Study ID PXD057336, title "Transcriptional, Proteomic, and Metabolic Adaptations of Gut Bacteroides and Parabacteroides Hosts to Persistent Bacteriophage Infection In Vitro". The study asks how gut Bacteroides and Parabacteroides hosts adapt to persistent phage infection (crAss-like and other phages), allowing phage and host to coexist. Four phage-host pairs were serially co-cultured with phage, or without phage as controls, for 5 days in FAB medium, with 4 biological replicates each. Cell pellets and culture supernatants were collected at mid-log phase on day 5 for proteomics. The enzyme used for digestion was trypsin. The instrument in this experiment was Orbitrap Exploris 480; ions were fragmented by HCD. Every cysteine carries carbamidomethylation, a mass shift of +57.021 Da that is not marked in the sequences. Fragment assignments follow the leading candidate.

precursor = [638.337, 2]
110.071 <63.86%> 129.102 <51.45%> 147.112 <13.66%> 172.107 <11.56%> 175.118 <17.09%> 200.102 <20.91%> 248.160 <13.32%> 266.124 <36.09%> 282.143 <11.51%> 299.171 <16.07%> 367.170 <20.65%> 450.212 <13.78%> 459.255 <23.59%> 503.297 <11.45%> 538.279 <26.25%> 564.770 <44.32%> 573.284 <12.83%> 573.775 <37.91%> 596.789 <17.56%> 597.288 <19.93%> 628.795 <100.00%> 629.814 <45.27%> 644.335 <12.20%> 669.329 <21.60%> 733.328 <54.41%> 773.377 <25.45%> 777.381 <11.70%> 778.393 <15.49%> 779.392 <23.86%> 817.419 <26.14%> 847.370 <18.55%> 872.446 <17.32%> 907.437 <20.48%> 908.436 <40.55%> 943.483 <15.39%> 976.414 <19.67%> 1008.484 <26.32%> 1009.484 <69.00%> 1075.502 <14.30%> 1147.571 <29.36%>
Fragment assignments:
147.112: y1
248.160: y2
459.255: y4
644.335: y6
773.377: y7
872.446: y8
943.483: y9
1147.571: y11
503.297: b5
817.419: b8
129.102: y1-H2O
Proposed peptides:
1) KGFAVEANPNTK (prob. 0.99)
Mods: none
Elemental formula: C56H90N16O18
Theoretical neutral mass: 1274.6619 Da
Bonds covered: 8 of 11
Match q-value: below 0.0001
Neutral mass: 1274.659 Da
Probable co-eluting peptide: QAVENPADGAM(ox)R (2+), giving y1 175.118, b2 200.102, b3 299.171, y4 450.212, y7 733.328, y8 847.370, y9 976.414